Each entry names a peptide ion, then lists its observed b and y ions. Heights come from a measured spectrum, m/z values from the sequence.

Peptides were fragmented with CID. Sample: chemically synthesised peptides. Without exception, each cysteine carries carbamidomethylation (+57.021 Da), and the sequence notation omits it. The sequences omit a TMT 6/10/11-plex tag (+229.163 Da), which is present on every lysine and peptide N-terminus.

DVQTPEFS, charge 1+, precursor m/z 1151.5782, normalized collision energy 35
```text
345.1971 (16.0) b1
444.2656 (23.0) b2
479.2137 (4.0) y4
572.3242 (61.0) b3
580.2613 (2.0) y5
673.3718 (100.0) b4
708.3199 (2.0) y6
770.4246 (2.0) b5
899.4672 (55.0) b6
1046.5356 (83.0) b7
```

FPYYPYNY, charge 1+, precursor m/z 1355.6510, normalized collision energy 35
```text
377.2386 (2.0) b1
474.2914 (2.0) b2
556.2402 (22.0) y4
637.3547 (24.0) b3
719.3035 (11.0) y5
800.4180 (100.0) b4
897.4708 (3.0) b5
979.4196 (50.0) y7
1060.5342 (16.0) b6
1174.5770 (40.0) b7
```

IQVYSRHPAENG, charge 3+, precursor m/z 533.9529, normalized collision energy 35
```text
190.0822 (2.4) y2
319.1248 (3.6) y3
343.2543 (2.4) b1
390.1619 (2.4) y4
434.2070 (4.8) y8(2+)
471.3128 (69.1) b2
487.2147 (23.8) y5
488.7925 (27.4) b6(2+)
515.7387 (26.2) y9(2+)
557.3220 (100.0) b7(2+)
570.3813 (10.7) b3
605.8483 (7.1) b8(2+)
624.2736 (1.2) y6
641.3669 (56.0) b9(2+)
705.8882 (52.4) b10(2+)
733.4446 (2.4) b4
867.4067 (3.6) y8
976.5778 (1.2) b6
```

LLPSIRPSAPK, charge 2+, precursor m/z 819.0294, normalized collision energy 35
```text
343.2543 (51.0) b1
376.2757 (4.0) y1
455.3078 (3.0) b6(2+)
456.3383 (50.0) b2
473.3285 (25.0) y2
544.3656 (2.0) y3
547.3502 (1.0) b8(2+)
553.3911 (2.0) b3
582.8687 (5.0) b9(2+)
591.3638 (7.0) y9(2+)
631.3976 (5.0) y4
640.4232 (17.0) b4
647.9059 (12.0) y10(2+)
728.4504 (22.0) y5
753.5072 (6.0) b5
884.5515 (4.0) y6
909.6083 (12.0) b6
997.6356 (3.0) y7
1084.6676 (4.0) y8
1093.6931 (3.0) b8
1164.7302 (25.0) b9
1181.7203 (100.0) y9
1261.7830 (2.0) b10
1294.8044 (29.0) y10
```

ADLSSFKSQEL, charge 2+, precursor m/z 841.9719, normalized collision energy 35
```text
301.2073 (6.0) b1
416.2343 (52.0) b2
417.2502 (1.0) y5(2+)
529.3184 (11.0) b3
604.3580 (25.0) b7(2+)
616.3503 (10.0) b4
634.3584 (5.0) y9(2+)
647.8740 (13.0) b8(2+)
703.3824 (9.0) b5
711.9033 (38.0) b9(2+)
776.4246 (100.0) b10(2+)
850.4508 (4.0) b6
980.5614 (11.0) y6
1067.5934 (16.0) y7
1154.6255 (27.0) y8
1207.7087 (3.0) b7
1267.7096 (48.0) y9
1294.7407 (1.0) b8
1382.7365 (13.0) y10
```